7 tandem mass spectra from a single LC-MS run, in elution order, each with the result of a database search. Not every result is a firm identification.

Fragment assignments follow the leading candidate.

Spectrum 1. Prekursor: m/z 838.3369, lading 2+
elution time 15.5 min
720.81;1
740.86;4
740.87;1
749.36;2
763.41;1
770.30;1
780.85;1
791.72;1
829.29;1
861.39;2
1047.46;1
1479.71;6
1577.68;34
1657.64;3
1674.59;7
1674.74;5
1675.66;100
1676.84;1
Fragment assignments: y13-H3PO4^2 (720.81), b7-H3PO4 (763.41), b7 (861.39), b9 (1047.46), parent (1675.66)
What it could be: {"HKLT(+79.97)VSDGES(+79.97)GEEK": "very weak, 35%", "HKLTVS(+79.97)DGES(+79.97)GEEK": "very weak, 25%"}
The site of the modification is ambiguous.

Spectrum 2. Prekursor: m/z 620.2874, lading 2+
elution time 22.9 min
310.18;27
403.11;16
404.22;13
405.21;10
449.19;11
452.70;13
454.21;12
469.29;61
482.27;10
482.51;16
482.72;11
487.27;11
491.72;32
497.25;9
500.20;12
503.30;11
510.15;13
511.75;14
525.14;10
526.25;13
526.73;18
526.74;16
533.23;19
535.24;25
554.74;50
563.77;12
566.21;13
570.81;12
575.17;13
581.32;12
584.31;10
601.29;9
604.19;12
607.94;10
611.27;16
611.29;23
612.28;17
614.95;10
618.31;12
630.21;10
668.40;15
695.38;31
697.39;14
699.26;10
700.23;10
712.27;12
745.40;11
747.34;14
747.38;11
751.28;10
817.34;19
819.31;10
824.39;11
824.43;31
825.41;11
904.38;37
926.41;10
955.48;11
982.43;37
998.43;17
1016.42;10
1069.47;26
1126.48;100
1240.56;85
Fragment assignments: y2 (310.18), y7-H2O^2 (454.21), y8-H2O^2 (482.72), y8^2 (491.72), y9-NH3^2 (526.73), y9^2 (535.24), y10-H2O^2 (554.74), y5 (581.32), parent-H2O^2 (611.29), b7-H2O (712.27), y8 (982.43), y9 (1069.47), y10 (1126.48)
What it could be: {"LGSGTY(+79.97)ATVYK": "strong, 95%"}
Mods: phosphorylation on Y6
Bond coverage: 5 of 10
Residues the ladder does not order: G4-Y6, A7-V9, Y10-K11

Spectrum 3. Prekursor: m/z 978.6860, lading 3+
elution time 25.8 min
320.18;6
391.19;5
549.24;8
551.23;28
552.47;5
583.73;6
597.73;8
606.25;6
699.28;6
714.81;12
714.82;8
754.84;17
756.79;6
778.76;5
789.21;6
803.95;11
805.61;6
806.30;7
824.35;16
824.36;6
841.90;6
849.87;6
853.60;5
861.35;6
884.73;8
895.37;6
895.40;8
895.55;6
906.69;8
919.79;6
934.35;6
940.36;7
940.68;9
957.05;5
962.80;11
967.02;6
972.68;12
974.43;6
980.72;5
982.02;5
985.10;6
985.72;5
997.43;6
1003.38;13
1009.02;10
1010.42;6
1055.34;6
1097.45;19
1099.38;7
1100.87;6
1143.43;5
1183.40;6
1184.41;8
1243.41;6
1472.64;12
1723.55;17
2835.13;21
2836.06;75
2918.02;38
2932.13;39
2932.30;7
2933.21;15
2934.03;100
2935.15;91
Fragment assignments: y3 (391.19), y10^2 (549.24), y4 (551.23), y11-NH3^2 (597.73), y11^2 (606.25), y13^2 (699.28), y14^2 (756.79), y7 (824.36), y8 (895.40), b15^2 (962.80), parent-H2O^3 (972.68), y9 (1010.42), y10 (1097.45), b20-H2O^2 (1183.40), y21^2 (1243.41), b13 (1723.55), parent (2934.03)
What it could be: {"RYEPY(+79.97)GMY(+79.97)SDDDANSDASSVC(+57.02)SER": "weak, 55%", "RY(+79.97)EPYGMY(+79.97)SDDDANSDASSVC(+57.02)SER": "very weak, 20%", "RY(+79.97)EPY(+79.97)GMYSDDDANSDASSVC(+57.02)SER": "very weak, 5%"}
The site of the modification is ambiguous.

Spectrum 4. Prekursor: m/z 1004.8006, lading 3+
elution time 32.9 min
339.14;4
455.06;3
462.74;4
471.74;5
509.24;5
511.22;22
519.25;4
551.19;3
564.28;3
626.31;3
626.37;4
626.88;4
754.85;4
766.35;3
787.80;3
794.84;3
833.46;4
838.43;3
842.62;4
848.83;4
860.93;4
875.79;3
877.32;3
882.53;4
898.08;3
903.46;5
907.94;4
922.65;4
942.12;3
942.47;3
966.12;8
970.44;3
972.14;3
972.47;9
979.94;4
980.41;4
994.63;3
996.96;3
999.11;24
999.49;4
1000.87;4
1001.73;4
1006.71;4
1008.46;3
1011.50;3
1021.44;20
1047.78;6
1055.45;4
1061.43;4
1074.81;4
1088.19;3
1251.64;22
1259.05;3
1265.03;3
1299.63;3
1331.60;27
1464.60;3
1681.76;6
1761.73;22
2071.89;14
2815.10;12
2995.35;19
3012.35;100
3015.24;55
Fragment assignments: b4 (339.14), y9^2 (511.22), y10-H3PO4^2 (519.25), y14^2 (794.84), parent-H3PO4^3 (972.14), parent-NH3^3 (999.11), y9 (1021.44), y12 (1331.60), b16 (1681.76), parent (3012.35)
What it could be: {"HGGSPQPLATT(+79.97)PLSQEPVNPPSEAS(+79.97)PTR": "very weak, 25%", "HGGSPQPLAT(+79.97)TPLSQEPVNPPSEAS(+79.97)PTR": "very weak, 10%", "HGGS(+79.97)PQPLATTPLSQEPVNPPSEAS(+79.97)PTR": "very weak, 5%", "HGGSPQPLATTPLS(+79.97)QEPVNPPSEAS(+79.97)PTR": "very weak, 5%"}
The site of the modification is ambiguous.

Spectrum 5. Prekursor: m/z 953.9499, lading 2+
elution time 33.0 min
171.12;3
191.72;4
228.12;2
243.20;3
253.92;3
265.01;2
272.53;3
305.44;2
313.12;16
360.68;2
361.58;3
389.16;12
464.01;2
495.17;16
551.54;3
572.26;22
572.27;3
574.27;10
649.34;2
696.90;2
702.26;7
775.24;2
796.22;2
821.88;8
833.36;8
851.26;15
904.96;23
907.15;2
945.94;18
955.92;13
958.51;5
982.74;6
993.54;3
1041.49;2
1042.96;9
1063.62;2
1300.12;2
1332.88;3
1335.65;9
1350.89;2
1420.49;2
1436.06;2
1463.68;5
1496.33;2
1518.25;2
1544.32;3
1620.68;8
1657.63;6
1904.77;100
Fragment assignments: b3-H2O (313.12), b5 (572.27), parent-H3PO4^2 (904.96), y11 (1335.65), y12 (1463.68)
What it could be: {"NESLQPSLQS(+79.97)PQTELR": "very weak, 30%", "NESLQPS(+79.97)LQSPQTELR": "very weak, 20%", "NESLQPSLQSPQT(+79.97)ELR": "very weak, 5%"}
The site of the modification is ambiguous.

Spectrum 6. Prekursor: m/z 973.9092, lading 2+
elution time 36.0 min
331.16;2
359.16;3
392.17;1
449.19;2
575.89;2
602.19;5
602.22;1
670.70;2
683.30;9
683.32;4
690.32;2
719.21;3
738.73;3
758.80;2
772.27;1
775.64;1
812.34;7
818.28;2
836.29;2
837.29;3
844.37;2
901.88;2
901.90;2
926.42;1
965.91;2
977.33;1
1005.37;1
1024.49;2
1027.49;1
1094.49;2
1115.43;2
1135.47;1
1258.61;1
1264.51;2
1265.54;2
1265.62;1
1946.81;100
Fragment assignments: a4 (331.16), b4 (359.16), y3 (392.17), y4 (449.19), b5 (602.19), y6 (683.30), y7 (812.34), b7-H2O (818.28), b7 (836.29), y14^2 (844.37), y15^2 (901.88), y9 (1024.49), y10-NH3 (1094.49), b10 (1135.47), y11 (1258.61), b11 (1264.51), parent (1946.81)
What it could be: {"SGDVY(+79.97)SFSVLEPHGC(+57.02)GR": "very strong, 99%"}
Mods: phosphorylation on Y5 and carbamidomethylation on C15
Bond coverage: 11 of 16
Residues the ladder does not order: S1-G2, V9-L10, P12-H13, C15-R17

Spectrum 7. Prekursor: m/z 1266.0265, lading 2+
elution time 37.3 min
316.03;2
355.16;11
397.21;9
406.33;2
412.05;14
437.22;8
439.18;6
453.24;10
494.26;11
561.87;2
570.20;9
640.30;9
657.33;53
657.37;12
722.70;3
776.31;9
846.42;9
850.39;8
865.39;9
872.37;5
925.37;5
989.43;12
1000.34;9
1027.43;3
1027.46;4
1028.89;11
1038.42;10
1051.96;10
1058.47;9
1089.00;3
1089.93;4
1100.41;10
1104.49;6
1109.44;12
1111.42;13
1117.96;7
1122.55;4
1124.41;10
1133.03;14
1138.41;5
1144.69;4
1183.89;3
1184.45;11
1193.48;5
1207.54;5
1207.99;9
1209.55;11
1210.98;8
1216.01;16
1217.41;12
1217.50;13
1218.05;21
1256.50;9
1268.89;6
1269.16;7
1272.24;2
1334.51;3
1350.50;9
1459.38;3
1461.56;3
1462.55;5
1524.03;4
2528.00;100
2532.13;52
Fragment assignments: b4-NH3 (355.16), y3 (397.21), b5-H2O (453.24), y4 (494.26), b6-NH3 (640.30), b6 (657.33), y6 (776.31), y12 (1462.55)
What it could be: {"SLGNVWPGEEEPC(+57.02)NDATT(+79.97)PSYK": "weak, 40%", "SLGNVWPGEEEPC(+57.02)NDAT(+79.97)TPSYK": "very weak, 20%"}
The site of the modification is ambiguous.

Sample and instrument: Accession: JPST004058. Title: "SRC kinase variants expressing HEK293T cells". Source organism: Homo sapiens. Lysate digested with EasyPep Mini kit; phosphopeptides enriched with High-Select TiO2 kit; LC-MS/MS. Experimental condition: strain: HEK293T; material: cell lysate; extract: TiO2 phosphopeptide enrichment. Enzyme: trypsin.